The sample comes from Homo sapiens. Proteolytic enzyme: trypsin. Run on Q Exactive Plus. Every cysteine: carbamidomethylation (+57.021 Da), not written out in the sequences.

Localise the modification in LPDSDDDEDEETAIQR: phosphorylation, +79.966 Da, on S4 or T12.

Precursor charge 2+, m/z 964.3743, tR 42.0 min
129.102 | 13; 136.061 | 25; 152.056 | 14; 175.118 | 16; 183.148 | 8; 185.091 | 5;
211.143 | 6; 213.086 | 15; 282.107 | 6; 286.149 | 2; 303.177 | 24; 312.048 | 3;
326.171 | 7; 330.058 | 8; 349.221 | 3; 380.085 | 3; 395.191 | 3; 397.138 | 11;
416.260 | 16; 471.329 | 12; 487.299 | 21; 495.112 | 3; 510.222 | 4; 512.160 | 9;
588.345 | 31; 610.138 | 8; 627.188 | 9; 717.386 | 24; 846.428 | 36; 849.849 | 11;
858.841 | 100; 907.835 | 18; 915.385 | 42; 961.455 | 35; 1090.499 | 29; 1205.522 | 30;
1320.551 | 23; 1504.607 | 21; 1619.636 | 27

Ion evidence (y5 at 588.345, y7 at 846.428 and y8 at 961.455) fits S4, not T12. Assigned site S4: LPDS[Phospho]DDDEDEETAIQR.

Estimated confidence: 99%
Ions assigned: 175.118: y1; 303.177: y2; 416.260: y3; 487.299: y4; 588.345: y5; 717.386: y6; 846.428: y7; 961.455: y8; 1090.499: y9; 1205.522: y10; 1320.551: y11; 907.835: y15^2; 211.143: b2; 326.171: b3; 286.149: y2-NH3; 1504.607: y13-H3PO4; 1619.636: y14-H3PO4; 858.841: y15-H3PO4^2; 395.191: b4-H3PO4; 510.222: b5-H3PO4; 183.148: a2; 915.385: parent-H3PO4^2; 185.091: internal PD-CO; 213.086: internal PD; 380.085: internal PDS[Phospho]; 495.112: internal PDS[Phospho]D; 610.138: internal PDS[Phospho]DD